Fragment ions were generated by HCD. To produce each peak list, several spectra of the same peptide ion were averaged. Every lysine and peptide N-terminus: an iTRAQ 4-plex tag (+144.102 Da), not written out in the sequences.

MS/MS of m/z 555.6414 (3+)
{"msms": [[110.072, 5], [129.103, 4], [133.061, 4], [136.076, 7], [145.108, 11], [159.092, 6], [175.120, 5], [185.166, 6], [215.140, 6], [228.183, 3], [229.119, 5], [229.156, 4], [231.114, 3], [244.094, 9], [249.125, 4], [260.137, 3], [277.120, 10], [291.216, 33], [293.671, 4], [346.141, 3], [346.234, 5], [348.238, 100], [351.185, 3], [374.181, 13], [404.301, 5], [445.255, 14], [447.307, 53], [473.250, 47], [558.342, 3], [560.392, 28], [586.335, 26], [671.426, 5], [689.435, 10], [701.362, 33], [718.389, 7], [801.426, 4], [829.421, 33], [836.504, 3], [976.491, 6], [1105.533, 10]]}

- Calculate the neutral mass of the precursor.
  Evaluating 3 × (m/z − 1.00728) gives 1663.902 Da.

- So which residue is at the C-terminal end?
  Residue: lysine (K).

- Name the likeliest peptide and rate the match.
  DNVLDQFELVGK
ID confidence: secure
Other possibilities: none close

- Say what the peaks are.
  145.108: tag ion | 229.119: internal LD | 244.094: internal DQ | 249.125: internal FE-CO | 260.137: b1 | 277.120: internal FE | 291.216: y1 | 348.238: y2 | 374.181: b2 | 445.255: a3 | 447.307: y3 | 473.250: b3 | 558.342: a4 | 560.392: y4 | 586.335: b4 | 671.426: y5-H2O | 689.435: y5 | 701.362: b5 | 801.426: a6 | 829.421: b6 | 836.504: y6 | 976.491: b7 | 1105.533: b8

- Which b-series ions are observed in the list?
  b1, b2, b3, b4, b5, b6, b7 and b8.

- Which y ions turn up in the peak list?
  y1, y2, y3, y4, y5 and y6.

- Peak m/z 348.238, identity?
  m/z 348.238, ion y2, the last 2 residues (GK), charge 1+.